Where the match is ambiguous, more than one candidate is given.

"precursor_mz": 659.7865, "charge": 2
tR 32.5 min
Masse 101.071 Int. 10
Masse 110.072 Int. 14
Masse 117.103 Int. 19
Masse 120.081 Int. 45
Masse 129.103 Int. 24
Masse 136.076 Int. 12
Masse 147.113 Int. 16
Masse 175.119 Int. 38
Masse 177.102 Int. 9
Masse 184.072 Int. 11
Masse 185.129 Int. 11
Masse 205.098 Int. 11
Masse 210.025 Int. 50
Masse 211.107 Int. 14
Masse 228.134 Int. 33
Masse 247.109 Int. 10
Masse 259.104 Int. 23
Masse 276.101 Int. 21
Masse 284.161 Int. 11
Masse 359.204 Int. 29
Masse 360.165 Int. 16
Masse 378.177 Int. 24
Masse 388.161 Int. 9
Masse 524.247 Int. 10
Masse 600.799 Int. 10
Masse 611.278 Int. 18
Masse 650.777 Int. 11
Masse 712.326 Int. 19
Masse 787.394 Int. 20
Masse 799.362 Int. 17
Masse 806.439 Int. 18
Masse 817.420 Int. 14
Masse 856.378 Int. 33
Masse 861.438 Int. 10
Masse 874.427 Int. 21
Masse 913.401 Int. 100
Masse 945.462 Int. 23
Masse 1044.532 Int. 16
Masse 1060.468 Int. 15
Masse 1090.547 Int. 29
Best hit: GSGGFGGSTSYADR
ID confidence: very high, 99%
PTMs: none | Formula: C54H79N17O22 | Precursor error: -0.1 ppm | Bond coverage: 8 of 13 | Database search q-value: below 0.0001 | From protein: RRM domain-containing protein (Esi_0048_0102, D7G2Q3) | Location: 176-189 | Observed mass: 1317.558 Da | Residues whose order the peaks leave open: G1-G4, Y11-D13
Fragment annotation:
* 120.081 = imm(F)
* 136.076 = imm(Y)
* 175.119 = y1
* 177.102 = internal-GF-CO
* 184.072 = b3-H2O
* 205.098 = internal-GF
* 259.104 = b4
* 388.161 = b5-H2O
* 524.247 = y4
* 611.278 = y5
* 650.777 = precursor-H2O++
* 712.326 = y6
* 799.362 = y7
* 856.378 = y8
* 913.401 = y9
* 1060.468 = y10

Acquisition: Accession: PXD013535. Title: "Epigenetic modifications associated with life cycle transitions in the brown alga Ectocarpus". The sample was taken from Ectocarpus siliculosus. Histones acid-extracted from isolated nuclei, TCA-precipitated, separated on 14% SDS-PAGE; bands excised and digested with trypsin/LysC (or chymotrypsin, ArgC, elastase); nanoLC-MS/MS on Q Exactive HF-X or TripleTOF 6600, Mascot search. Proteins were proteolysed with trypsin. Note that the data were acquired on Q Exactive HF-X with HCD fragmentation.